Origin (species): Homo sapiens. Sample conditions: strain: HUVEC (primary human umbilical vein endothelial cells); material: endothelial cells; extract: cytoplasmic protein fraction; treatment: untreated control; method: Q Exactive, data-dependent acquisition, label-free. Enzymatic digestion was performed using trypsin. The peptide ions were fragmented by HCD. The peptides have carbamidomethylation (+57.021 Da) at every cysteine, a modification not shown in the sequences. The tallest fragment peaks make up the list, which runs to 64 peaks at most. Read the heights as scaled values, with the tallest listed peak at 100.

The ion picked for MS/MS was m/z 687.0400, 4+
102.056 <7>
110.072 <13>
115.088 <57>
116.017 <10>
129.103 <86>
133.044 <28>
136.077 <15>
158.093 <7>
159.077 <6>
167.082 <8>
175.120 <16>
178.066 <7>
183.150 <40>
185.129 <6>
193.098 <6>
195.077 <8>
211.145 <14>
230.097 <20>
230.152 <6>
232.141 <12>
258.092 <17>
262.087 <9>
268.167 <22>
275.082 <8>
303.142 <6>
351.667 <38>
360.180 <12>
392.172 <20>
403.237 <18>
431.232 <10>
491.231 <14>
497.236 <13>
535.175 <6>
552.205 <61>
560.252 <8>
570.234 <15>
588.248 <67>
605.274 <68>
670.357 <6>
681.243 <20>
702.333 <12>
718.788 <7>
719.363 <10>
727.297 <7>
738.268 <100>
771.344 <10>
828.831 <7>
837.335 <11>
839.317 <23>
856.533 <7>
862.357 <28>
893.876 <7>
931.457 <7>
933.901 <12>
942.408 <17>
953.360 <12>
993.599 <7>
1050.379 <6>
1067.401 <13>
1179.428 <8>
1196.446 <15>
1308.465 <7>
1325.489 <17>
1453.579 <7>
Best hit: KTTCNPCPLGYKEENNTGECCGR
Certainty: 99%
Modified residues: only the fixed ones; Bonds covered: 19 of 22; Protein match: von Willebrand factor (VWF, P04275); Protein's organism: Homo sapiens; Residues whose order the peaks leave open: K1-T2, T3-C4, G10-Y11
Fragment matches: 102.056: imm E; 133.044: imm C(cam); 136.077: imm Y; 158.093: y1-NH3; 159.077: int TG; 175.120: y1; 183.150: int PL-CO; 211.145: int PL; 230.097: int PC-CO; 230.152: b2; 232.141: y2; 258.092: int PC; 262.087: int TC; 268.167: int PLG; 275.082: int CN; 303.142: b5++; 351.667: b6++; 392.172: y3; 431.232: int PLGY; 491.231: b4; 535.175: y4-NH3; 552.205: y4; 588.248: b5-NH3; 605.274: b5; 681.243: y5; 702.333: b6; 718.788: y12-NH3++; 727.297: y12++; 738.268: y6; 828.831: y14-NH3++; 837.335: y14++; 839.317: y7; 862.357: b7; 893.876: y15++; 933.901: y16-NH3++; 942.408: y16++; 953.360: y8; 1050.379: y9-NH3; 1067.401: y9; 1179.428: y10-NH3; 1196.446: y10; 1308.465: y11-NH3; 1325.489: y11; 1453.579: y12